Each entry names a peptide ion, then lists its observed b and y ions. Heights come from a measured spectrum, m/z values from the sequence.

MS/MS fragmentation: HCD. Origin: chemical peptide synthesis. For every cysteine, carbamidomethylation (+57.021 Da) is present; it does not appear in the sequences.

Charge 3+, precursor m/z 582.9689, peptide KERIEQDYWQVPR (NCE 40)
136.589 2 y(2)++
175.119 40 y(1)
207.627 1 b(3)++
272.172 59 y(2)
328.690 7 b(5)++
343.193 1 y(5)++
371.240 44 y(3)
392.719 4 b(6)++
414.246 9 b(3)
450.233 19 b(7)++
499.299 100 y(4)
527.330 3 b(4)
531.764 3 b(8)++
656.373 15 b(5)
685.378 70 y(5)
745.381 3 y(11)++
784.431 7 b(6)
809.902 7 y(12)++
848.441 17 y(6)
899.458 60 b(7)
963.468 7 y(7)
1062.521 10 b(8)
1091.527 2 y(8)
1220.569 3 y(9)
1248.601 2 b(9)

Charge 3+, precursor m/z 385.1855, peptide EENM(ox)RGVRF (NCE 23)
166.086 3 y(1)
239.642 1 y(4)++
259.092 2 b(2)
317.693 31 y(5)++
322.187 7 y(2)
391.211 40 y(6)++
421.256 5 y(3)
448.232 100 y(7)++
478.277 16 y(4)
494.735 1 b(8)++
512.753 16 y(8)++

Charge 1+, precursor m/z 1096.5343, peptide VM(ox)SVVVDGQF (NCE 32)
166.086 21 y(1)
247.111 57 b(2)
294.145 3 y(2)
334.143 67 b(3)
351.166 4 y(3)
433.212 100 b(4)
466.193 4 y(4)
532.280 45 b(5)
565.262 7 y(5)
631.348 9 b(6)
664.330 8 y(6)
746.375 5 b(7)
931.455 2 b(9)

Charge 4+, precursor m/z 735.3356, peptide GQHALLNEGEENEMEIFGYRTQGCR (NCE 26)
175.119 6 y(1)
323.146 7 b(3)
394.183 17 b(4)
432.222 6 b(8)++
460.733 6 b(9)++
470.725 3 y(7)++
499.235 27 y(8)++
507.267 24 b(5)
525.254 8 b(10)++
572.769 50 y(9)++
589.775 6 b(11)++
620.352 43 b(6)
629.311 46 y(10)++
646.797 3 b(12)++
693.833 74 y(11)++
711.318 18 b(13)++
734.394 21 b(7)
759.353 100 y(12)++
823.874 46 y(13)++
863.437 15 b(8)
880.896 76 y(14)++
920.458 13 b(9)
945.417 52 y(15)++
1009.938 13 y(16)++
1038.449 25 y(17)++
1049.501 18 b(10)
1102.970 6 y(18)++
1159.992 2 y(19)++
1178.544 7 b(11)

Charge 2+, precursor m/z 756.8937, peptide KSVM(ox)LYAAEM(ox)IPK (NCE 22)
244.166 100 y(2)
462.238 5 b(4)
504.285 6 y(4)
575.322 9 b(5)
578.772 18 b(10)++
599.796 5 y(10)++
649.330 5 y(11)++
738.385 14 b(6)
775.402 8 y(7)
809.423 6 b(7)
938.465 22 y(8)
1009.502 16 b(9)
1051.549 8 y(9)
1198.585 16 y(10)
1269.622 71 b(11)
1384.685 26 y(12)

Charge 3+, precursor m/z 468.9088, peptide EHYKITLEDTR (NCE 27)
175.119 4 y(1)
260.622 1 y(4)++
267.109 21 b(2)
276.167 100 y(2)
317.164 5 y(5)++
336.179 2 b(5)++
367.688 3 y(6)++
386.703 3 b(6)++
391.194 24 y(3)
430.172 8 b(3)
443.245 3 b(7)++
488.277 13 y(8)++
507.766 1 b(8)++
520.236 64 y(4)
558.267 4 b(4)
565.280 9 b(9)++
569.809 27 y(9)++
633.320 39 y(5)
638.338 3 y(10)++
671.351 4 b(5)
734.368 27 y(6)
772.399 3 b(6)
847.452 14 y(7)
975.547 1 y(8)

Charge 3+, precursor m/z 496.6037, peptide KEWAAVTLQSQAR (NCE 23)
175.119 16 y(1)
351.698 8 y(6)++
374.215 7 y(3)
461.247 79 y(4)
487.275 34 y(9)++
586.298 26 b(5)
589.305 100 y(5)
685.367 47 b(6)
702.389 21 y(6)
786.414 52 b(7)
803.437 9 y(7)
899.499 10 b(8)

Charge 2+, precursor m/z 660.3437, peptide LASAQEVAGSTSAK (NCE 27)
147.113 7 y(1)
185.128 49 b(2)
218.150 3 y(2)
272.160 26 b(3)
305.182 7 y(3)
343.198 12 b(4)
406.230 6 y(4)
471.256 15 b(5)
489.249 19 y(10)++
493.262 10 y(5)
524.767 6 y(11)++
550.283 67 y(6)
568.283 16 y(12)++
600.299 13 b(6)
603.802 8 y(13)++
621.320 100 y(7)
699.367 10 b(7)
720.389 79 y(8)
770.404 6 b(8)
827.426 2 b(9)
849.431 98 y(9)
977.490 71 y(10)
1048.527 30 y(11)
1135.559 71 y(12)
1206.596 10 y(13)

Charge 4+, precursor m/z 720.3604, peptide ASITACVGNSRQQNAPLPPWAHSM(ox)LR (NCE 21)
159.076 5 b(2)
272.160 7 b(3)
373.208 27 b(4)
444.245 11 b(5)
555.779 46 y(9)++
559.275 5 b(11)++
604.276 5 b(6)
623.304 3 b(12)++
640.000 8 y(16)+++
659.329 4 y(5)
660.848 40 y(11)++
669.011 12 y(17)+++
687.333 32 b(13)++
696.366 7 y(12)++
703.344 11 b(7)
707.025 19 y(18)+++
726.032 100 y(19)+++
730.366 4 y(6)
744.355 7 b(14)++
753.388 13 y(13)++
759.055 33 y(20)+++
760.366 4 b(8)
779.873 20 b(15)++
812.399 81 y(21)+++
836.078 48 y(22)+++
864.413 10 b(24)+++
869.760 84 y(23)+++
907.455 7 y(24)+++
1013.499 7 y(8)
1110.551 11 y(9)
1110.553 11 b(21)++